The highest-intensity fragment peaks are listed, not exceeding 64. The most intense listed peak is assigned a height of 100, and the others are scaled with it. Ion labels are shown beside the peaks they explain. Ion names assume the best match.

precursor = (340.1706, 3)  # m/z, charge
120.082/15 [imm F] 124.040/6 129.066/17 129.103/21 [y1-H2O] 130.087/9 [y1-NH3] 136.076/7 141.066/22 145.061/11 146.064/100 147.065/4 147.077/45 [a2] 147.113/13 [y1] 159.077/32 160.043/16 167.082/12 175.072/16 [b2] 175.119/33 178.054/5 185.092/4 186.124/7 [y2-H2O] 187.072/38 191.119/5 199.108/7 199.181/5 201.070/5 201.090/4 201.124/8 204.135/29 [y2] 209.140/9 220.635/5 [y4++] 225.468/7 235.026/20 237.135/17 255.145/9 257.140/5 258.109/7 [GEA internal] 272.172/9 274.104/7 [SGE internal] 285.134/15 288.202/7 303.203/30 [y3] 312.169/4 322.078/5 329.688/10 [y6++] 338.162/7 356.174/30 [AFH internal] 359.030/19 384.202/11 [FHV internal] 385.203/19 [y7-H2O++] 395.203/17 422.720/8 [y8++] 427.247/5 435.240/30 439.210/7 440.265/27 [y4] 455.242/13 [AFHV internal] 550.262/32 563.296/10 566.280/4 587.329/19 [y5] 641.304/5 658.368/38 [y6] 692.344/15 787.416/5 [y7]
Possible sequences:
- SSGEAFHVGK 99%
Modified residues: none; Calculated mass: 1017.4880 Da; Error: +2.0 ppm; Share of listed intensity explained: 39%; Bonds covered: 8 of 9; From protein: Alpha-2-HS-glycoprotein (AHSG, P12763); Taxon: Bos taurus; Measured neutral mass: 1017.490 Da; Stretches of unproven order: none

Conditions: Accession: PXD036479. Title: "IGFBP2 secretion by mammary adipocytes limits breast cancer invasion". Taxon: Homo sapiens. The sample: material: conditioned medium; extract: GFP-trap immunoprecipitation after DTBP cross-linking. enzyme=trypsin. The mass spectrometer used was Q Exactive HF, with HCD as the fragmentation method.